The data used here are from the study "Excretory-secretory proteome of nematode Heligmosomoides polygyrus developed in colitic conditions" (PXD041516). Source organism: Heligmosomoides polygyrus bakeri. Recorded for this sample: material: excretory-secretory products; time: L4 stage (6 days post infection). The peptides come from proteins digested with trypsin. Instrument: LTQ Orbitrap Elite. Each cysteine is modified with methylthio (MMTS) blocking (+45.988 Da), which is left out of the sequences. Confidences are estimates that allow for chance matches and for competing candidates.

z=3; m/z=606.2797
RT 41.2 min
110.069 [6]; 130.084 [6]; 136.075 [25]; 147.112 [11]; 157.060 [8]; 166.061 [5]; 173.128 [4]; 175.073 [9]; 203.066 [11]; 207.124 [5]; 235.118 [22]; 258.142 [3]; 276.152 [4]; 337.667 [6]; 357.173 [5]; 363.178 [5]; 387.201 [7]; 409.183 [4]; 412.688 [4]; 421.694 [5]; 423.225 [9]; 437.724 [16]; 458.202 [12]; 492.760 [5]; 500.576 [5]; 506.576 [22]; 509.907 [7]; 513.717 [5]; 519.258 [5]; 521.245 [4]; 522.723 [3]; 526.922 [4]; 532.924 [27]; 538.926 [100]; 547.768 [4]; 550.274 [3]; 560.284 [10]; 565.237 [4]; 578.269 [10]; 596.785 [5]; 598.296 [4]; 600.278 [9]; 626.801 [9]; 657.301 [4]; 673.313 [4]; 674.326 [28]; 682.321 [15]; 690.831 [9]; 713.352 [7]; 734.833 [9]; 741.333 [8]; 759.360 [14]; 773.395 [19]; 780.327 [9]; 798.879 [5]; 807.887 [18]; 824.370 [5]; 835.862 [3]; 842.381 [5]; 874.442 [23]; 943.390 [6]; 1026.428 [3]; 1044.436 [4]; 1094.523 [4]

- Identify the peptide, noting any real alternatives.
  1) SDPHQGTGYTVNHFEK	secure, 99%

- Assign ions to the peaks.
  y1-NH3 at 130.084 | imm(Y) at 136.075 | y1 at 147.112 | a2 at 175.073 | b2 at 203.066 | internal-PH-CO at 207.124 | internal-PH at 235.118 | y2-H2O at 258.142 | y2 at 276.152 | y5^2 at 337.667 | internal-PHQ at 363.178 | y6^2 at 387.201 | y3 at 423.225 | y7^2 at 437.724 | y13^3 at 506.576 | b10-H2O^2 at 513.717 | y8^2 at 519.258 | internal-PHQGT at 521.245 | b10^2 at 522.723 | y14^3 at 538.926 | y9^2 at 547.768 | y4 at 560.284 | b5 at 565.237 | internal-PHQGTG at 578.269 | y10^2 at 598.296 | parent-H2O^3 at 600.278 | y11^2 at 626.801 | y5-NH3 at 657.301 | y5 at 674.326 | y12-NH3^2 at 682.321 | y12^2 at 690.831 | y13^2 at 759.360 | y6 at 773.395 | b8 at 780.327 | y14-H2O^2 at 798.879 | y14^2 at 807.887 | b15^2 at 835.862 | y7 at 874.442 | b9 at 943.390 | b10-H2O at 1026.428 | b10 at 1044.436 | y9 at 1094.523